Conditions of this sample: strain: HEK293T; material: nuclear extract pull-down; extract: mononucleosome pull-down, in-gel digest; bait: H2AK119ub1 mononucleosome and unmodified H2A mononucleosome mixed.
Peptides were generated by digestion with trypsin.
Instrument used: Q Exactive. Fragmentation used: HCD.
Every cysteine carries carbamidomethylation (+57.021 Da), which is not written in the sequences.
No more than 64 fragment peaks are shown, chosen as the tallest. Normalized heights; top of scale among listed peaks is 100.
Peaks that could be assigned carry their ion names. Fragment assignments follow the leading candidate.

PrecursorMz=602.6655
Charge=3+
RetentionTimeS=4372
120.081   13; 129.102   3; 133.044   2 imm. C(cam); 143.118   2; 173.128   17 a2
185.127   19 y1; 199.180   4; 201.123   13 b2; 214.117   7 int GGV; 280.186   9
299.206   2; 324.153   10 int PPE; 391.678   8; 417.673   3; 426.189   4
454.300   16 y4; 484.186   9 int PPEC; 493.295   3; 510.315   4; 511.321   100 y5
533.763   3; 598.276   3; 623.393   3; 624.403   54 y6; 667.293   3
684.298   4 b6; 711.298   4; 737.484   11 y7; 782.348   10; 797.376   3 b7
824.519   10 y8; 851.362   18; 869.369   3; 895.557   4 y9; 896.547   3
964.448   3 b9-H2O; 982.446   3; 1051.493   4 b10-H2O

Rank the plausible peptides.
LSPPECLNASLLGGVLR[Label:13C(6)15N(4)] (99%)